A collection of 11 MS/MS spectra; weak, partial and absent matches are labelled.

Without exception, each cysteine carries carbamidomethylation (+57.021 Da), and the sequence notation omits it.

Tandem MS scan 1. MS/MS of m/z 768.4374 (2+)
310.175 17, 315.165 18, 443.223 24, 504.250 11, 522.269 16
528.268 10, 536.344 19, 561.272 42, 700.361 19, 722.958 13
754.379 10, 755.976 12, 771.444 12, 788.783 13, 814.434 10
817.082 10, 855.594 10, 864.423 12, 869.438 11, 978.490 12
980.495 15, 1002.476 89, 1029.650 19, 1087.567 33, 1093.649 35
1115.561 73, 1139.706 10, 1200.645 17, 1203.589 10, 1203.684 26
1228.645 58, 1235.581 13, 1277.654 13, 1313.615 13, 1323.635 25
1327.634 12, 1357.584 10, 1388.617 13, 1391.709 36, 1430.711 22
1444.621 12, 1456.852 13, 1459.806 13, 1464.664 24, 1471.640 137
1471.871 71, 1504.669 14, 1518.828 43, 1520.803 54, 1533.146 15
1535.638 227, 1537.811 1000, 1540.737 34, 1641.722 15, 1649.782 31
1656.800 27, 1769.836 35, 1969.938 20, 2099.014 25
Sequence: no peptide assigned
Neutral mass: 1534.860 Da

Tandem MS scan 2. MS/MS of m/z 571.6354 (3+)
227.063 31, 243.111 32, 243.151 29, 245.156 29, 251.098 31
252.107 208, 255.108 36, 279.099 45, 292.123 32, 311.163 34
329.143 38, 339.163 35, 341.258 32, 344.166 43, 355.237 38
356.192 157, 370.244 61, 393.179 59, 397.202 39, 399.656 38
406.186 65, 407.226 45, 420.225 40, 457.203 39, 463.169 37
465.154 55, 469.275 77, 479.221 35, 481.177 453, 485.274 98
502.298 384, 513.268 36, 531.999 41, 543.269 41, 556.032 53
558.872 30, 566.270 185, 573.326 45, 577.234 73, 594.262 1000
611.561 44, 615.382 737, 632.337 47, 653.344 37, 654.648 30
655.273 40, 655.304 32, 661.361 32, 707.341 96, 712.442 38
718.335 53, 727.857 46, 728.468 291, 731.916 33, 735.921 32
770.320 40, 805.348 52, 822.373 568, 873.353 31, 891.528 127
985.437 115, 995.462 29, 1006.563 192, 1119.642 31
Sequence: NHGGDIIDYLLNQLK
Certainty: high, 99%
Molecular formula: C76H121N21O24
Calculated mass: 1711.8893 Da
Protein: 26S proteasome non-ATPase regulatory subunit 1 (Psmd1, Q3TXS7)
Neutral mass: 1711.884 Da
Cleavage: one end was not made by the enzyme
Identified fragments:
y4	502.298
y5	615.382
y6	728.468
y7	891.528
y8	1006.563
y9	1119.642
b2	252.107
b5	481.177
b6	594.262
b7	707.341
b8	822.373
b9	985.437
y3-H2O	370.244
y4-NH3	485.274
b5-H2O	463.169
b6-NH3	577.234
b8-NH3	805.348
a6	566.270
internal-DY	279.099
internal-LNQ	356.192
internal-LLNQ	469.275

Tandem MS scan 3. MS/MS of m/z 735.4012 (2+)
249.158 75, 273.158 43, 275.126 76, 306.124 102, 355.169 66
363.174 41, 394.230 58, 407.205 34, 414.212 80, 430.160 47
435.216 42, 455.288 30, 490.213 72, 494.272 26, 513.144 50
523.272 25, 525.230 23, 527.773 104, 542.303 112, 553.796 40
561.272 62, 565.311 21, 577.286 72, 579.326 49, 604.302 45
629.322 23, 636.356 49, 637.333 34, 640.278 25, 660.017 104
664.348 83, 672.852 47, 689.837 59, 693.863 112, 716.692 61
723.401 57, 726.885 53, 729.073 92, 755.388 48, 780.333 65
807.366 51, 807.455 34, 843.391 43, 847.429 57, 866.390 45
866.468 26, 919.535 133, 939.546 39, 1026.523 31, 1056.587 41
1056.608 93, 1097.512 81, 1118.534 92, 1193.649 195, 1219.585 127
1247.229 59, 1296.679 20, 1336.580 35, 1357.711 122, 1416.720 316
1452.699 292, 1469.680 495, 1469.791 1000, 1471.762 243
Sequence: IYHHLLQAGYVR
Certainty: medium, 75%
Lower-ranked matches: something unlisted - very low, 25%
Neutral mass: 1468.788 Da
Identified fragments:
y4	494.272
y5	565.311
y8	919.535
y9	1056.587
y10	1193.649
b3	414.212
b5	664.348
a2	249.158
a5	636.356
precursor-NH3 2+	726.885
precursor	1469.791

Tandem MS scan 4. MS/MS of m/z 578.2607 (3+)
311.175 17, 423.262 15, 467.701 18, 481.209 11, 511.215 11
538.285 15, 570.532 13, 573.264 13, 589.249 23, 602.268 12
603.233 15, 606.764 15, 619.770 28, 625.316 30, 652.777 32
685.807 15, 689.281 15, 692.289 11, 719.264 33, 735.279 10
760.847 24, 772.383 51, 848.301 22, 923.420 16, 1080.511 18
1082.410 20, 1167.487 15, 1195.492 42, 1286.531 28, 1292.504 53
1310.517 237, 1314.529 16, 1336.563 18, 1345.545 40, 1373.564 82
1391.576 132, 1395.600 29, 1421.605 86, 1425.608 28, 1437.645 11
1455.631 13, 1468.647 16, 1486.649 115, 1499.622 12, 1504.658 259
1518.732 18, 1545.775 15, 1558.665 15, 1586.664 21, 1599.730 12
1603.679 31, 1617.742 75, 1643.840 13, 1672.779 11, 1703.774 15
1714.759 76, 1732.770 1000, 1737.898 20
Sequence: DLISHDELFSDIYK and a calcium ion in place of two protons (+37.947 Da), position not fixed by the fragments
Certainty: fairly high, 90%
Protein: Translationally-controlled tumor protein (Tpt1, P63028)
Neutral mass: 1731.760 Da
Identified fragments:
y3	423.262
y4	538.285
y5	625.316
y6	772.383
y9	1167.487
y10 2+	652.777
y11	1391.576
y12	1504.658
y13	1617.742
b6	719.264
b7	848.301
b10	1195.492
b11	1310.517
b13	1586.664
y10-H2O	1286.531
y11-H2O	1373.564
y12-H2O	1486.649
y13-H2O	1599.730
b10-H2O 2+	589.249
b11-H2O	1292.504
a13	1558.665
precursor	1732.770

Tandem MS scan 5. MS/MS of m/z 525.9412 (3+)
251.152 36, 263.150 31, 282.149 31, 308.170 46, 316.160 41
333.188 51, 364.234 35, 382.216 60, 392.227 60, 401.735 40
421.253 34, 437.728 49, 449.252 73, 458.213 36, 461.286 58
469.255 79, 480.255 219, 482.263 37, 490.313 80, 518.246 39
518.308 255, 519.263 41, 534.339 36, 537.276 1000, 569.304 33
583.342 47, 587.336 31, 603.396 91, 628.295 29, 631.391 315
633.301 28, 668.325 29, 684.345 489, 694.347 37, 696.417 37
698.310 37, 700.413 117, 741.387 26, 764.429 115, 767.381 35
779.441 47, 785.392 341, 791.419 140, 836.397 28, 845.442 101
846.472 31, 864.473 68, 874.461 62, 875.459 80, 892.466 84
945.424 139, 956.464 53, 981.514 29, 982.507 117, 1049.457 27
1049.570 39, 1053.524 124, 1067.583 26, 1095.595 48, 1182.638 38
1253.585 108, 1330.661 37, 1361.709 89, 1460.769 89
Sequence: PILHGLCTFGFSAR
Certainty: high, 99%
Molecular formula: C72H110N20O18S
Calculated mass: 1574.8028 Da
Protein: Peroxisomal multifunctional enzyme type 2 (Hsd17b4, P51660)
Neutral mass: 1574.802 Da
Identified fragments:
y3	333.188
y4	480.255
y5	537.276
y6	684.345
y7	785.392
y8	945.424
b4	461.286
b5	518.308
b6	631.391
b7	791.419
b8	892.466
b12	1330.661
y3-NH3	316.160
y5-H2O	519.263
y7-H2O	767.381
b8-H2O	874.461
b8-H2O 2+	437.728
a5	490.313
a6	603.396
a8	864.473
internal-LH	251.152
internal-LHG	308.170
internal-ILH	364.234
internal-ILHG	421.253

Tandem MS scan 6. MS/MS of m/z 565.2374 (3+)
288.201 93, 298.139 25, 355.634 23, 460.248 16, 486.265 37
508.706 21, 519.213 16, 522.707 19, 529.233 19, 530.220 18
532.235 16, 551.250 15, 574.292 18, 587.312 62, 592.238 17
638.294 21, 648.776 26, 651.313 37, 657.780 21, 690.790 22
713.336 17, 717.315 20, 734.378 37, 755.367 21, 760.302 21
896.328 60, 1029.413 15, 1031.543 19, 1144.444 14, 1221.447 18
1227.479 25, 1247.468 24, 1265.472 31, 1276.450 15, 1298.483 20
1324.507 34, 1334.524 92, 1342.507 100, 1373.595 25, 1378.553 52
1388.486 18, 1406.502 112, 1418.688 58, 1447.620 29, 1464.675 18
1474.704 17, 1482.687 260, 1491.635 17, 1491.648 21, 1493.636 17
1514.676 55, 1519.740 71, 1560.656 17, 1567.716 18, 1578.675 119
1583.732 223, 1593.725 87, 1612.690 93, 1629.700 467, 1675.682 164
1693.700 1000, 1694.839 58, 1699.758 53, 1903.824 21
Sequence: DSLLQDGEFTM[Oxidation]DLR with a calcium ion in place of two protons (+37.947 Da); the site is not settled
Certainty: low, 40%
Lower-ranked matches: something unlisted - low, 60%
Neutral mass: 1692.690 Da
Identified fragments:
y2	288.201
y5	651.313
y10	1265.472
y11	1378.553
y12	1491.648
y13	1578.675
b8	896.328
b10	1144.444
b12	1406.502
y4-CH4SO	486.265
y5-CH4SO	587.312
y6-CH4SO	734.378
y10-H2O	1247.468
y13-CH4SO	1514.676
y13-H2O	1560.656
b3-H2O	298.139
b11-CH4SO	1227.479
b12-CH4SO	1342.507
b12-H2O	1388.486
precursor	1693.700

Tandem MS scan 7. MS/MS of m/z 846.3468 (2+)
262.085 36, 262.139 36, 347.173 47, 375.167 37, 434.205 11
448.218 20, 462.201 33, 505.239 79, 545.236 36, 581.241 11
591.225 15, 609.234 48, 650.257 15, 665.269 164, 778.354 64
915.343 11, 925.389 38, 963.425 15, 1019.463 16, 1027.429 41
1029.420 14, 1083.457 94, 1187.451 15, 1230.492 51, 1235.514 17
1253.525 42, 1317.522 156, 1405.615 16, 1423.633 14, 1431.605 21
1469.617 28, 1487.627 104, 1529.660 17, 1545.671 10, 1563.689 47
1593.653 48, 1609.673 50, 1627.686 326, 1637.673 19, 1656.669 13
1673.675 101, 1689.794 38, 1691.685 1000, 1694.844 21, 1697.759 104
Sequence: GM[Oxidation]GLSMGTM[Dioxidation]ICGWDK
Certainty: medium, 65%
Lower-ranked matches: GM[Oxidation]GLSM[Dioxidation]GTMICGWDK - very low, 20%
Positional isomers that this scan does not fully resolve.
Protein: Proteasome subunit beta type-5 (Psmb5, O55234)
Neutral mass: 1690.679 Da
Identified fragments (first sequence):
y2	262.139
y3	448.218
y4	505.239
y5	665.269
y6	778.354
y10	1230.492
y11	1317.522
y13	1487.627
b3	262.085
b4	375.167
b5	462.201
b7	650.257
b10	1027.429
b11	1187.451
y13-H2O	1469.617
b10-CH4SO	963.425
a4	347.173
a5	434.205
precursor	1691.685

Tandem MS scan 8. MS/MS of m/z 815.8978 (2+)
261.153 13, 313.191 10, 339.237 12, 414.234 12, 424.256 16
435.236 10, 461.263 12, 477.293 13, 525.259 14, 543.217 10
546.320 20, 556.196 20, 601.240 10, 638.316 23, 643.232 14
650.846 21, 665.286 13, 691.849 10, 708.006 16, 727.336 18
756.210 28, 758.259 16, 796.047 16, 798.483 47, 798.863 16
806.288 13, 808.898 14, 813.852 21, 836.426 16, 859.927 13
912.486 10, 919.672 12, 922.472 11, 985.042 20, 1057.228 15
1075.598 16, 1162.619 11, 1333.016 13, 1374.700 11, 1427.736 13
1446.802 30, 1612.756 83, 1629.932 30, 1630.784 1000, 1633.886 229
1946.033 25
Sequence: DSEHSSDTLLATLNK
Certainty: fairly high, 85%
Lower-ranked matches: something unlisted - very low, 15%
Molecular formula: C67H111N19O28
Calculated mass: 1629.7846 Da
Protein: Copper transport protein ATOX1 (Atox1, O08997)
Neutral mass: 1629.781 Da
Cleavage: one end was not made by the enzyme
Identified fragments:
y2	261.153
y5	546.320
y10	1075.598
y11	1162.619
b5	556.196
b6	643.232
b7	758.259
precursor	1630.784

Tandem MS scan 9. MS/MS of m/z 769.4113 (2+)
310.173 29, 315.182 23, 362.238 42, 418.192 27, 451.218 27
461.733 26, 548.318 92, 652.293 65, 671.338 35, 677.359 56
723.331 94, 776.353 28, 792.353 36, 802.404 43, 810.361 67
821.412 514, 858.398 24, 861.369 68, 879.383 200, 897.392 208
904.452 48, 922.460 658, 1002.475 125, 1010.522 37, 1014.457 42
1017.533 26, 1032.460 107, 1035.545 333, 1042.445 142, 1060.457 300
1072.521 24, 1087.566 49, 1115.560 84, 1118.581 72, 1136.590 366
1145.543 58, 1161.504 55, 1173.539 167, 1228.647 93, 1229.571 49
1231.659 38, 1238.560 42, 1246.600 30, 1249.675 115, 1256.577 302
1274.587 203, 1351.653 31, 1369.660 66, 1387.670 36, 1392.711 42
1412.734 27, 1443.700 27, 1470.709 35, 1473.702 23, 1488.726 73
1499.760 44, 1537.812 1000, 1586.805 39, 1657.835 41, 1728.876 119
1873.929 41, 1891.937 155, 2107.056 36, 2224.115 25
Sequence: LYRPGHYDILYK
Certainty: very low, 30%
Lower-ranked matches: something unlisted - medium, 70%
Neutral mass: 1536.808 Da
Identified fragments:
y2	310.173
b8	1002.475
b9	1115.560
b10	1228.647
y9-H2O	1087.566
precursor	1537.812

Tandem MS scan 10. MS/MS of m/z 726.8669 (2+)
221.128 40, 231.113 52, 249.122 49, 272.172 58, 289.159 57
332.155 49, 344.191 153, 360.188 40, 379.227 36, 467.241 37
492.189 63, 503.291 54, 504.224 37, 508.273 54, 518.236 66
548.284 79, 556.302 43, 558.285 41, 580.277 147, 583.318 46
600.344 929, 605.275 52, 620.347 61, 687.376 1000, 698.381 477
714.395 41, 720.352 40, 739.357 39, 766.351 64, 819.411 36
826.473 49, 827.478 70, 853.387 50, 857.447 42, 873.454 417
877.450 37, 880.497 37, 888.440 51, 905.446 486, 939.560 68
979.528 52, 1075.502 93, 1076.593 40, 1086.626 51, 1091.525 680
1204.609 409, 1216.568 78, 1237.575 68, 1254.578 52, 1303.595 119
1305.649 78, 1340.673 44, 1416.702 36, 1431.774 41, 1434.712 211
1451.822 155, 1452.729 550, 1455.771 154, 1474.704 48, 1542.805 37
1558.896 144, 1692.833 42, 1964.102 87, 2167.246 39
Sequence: FTLW[Dioxidation]WSPTINR
Certainty: low, 60%
Lower-ranked matches: FTLWW[Dioxidation]SPTINR - very low, 30%
Positional isomers that this scan does not fully resolve.
Protein: Pre-mRNA-processing-splicing factor 8 (Prpf8, Q99PV0)
Neutral mass: 1451.719 Da
Identified fragments (first sequence):
y2	289.159
y4	503.291
y5	600.344
y6	687.376
y6 2+	344.191
y7	873.454
y8	1091.525
y9	1204.609
y10	1305.649
b2	249.122
b4	580.277
b5	766.351
b6	853.387
y5-NH3	583.318
b2-H2O	231.113
a2	221.128
precursor	1452.729
internal-W[Dioxidation]WS	492.189
internal-LW[Dioxidation]W	518.236

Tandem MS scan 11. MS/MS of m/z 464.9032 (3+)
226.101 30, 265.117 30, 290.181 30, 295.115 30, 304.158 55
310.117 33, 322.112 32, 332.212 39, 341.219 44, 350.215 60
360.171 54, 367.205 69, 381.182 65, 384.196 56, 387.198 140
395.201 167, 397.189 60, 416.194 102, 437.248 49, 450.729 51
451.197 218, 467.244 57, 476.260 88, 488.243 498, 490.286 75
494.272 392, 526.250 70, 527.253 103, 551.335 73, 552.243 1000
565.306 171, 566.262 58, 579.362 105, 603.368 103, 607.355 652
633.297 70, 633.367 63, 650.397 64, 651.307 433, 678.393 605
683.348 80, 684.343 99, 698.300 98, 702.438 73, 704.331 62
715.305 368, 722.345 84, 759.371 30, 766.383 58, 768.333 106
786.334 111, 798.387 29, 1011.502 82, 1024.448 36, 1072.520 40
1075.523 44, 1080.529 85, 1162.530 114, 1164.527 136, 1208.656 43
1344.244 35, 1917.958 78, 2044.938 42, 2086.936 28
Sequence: IVHSGLAYTM[Oxidation]ER
Certainty: high, 99%
Molecular formula: C60H97N17O19S
Calculated mass: 1391.6867 Da
Protein: Glutamate dehydrogenase 1, mitochondrial (Glud1, P26443)
Neutral mass: 1391.688 Da
Cleavage: one end was not made by the enzyme
Identified fragments:
y2	304.158
y3	451.197
y3 2+	226.101
y4	552.243
y5	715.305
y6	786.334
b3	350.215
b4	437.248
b5	494.272
b6	607.355
b7	678.393
y3-CH4SO	387.198
y4-CH4SO	488.243
y5-CH4SO	651.307
y6-CH4SO	722.345
y6-H2O	768.333
y10-H2O	1162.530
b3-H2O	332.212
b5-H2O	476.260
a6	579.362
a7	650.397
internal-YT	265.117
internal-HSGL	395.201

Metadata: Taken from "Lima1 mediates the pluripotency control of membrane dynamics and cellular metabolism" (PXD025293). The biological source of the sample is Mus musculus. Proximity-biotinylated lysates (1 mg) digested with LysC/trypsin; biotinylated peptides enriched with anti-biotin antibody beads; C18 Stage tips; nanoElute C18 90 min gradient; timsTOF Pro positive mode PASEF. The digesting enzyme was trypsin. What were the spectra measured on? timsTOF Pro. Charge deconvolution was applied to those fragments whose charge was readable.